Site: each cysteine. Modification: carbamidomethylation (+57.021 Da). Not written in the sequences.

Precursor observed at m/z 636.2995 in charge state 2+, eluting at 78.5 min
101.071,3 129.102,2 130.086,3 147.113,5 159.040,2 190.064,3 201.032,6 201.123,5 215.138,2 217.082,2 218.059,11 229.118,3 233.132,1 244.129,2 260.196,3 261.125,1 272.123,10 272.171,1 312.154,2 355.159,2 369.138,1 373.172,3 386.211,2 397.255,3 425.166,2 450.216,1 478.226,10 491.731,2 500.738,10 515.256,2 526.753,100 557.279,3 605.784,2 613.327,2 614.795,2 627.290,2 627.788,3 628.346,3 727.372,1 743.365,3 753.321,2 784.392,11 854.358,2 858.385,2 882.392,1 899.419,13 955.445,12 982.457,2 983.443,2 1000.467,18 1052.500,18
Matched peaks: y9 (1000.467) | y8 (899.419) | y7 (784.392) | y9 2+ (500.738) | b2 (272.123) | y1 (147.113) | y10 2+ (557.279) | y3 (397.255) | precursor-NH3 2+ (627.788) | b3 (373.172) | y2 (260.196) | y1-NH3 (130.086) | a2 (244.129) | y9-NH3 (983.443) | y5 (613.327) | b1 (159.040) | y9-H2O 2+ (491.731) | y1-H2O (129.102) | y9-H2O (982.457) | b3-H2O (355.159) | precursor-H2O 2+ (627.290) | y6 (727.372) | y8-NH3 (882.392) | y8 2+ (450.216)
First choice: (carb)-DITDGNSEHLK
Certainty: near certain
Other candidates: -
Molecular formula: C51H82N16O22; Precursor error: +4.3 ppm; Matched intensity: 34%; Protein: Vesicular integral-membrane protein VIP36 (LMAN2, Q12907); Residues: 45-55; Organism: Homo sapiens; Observed mass: 1270.584 Da; Residues the ladder does not order: S7-E8

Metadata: The sample analysed here came from Homo sapiens. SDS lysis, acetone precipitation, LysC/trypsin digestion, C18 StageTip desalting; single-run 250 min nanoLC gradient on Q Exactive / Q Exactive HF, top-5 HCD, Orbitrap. Fragmentation | HCD.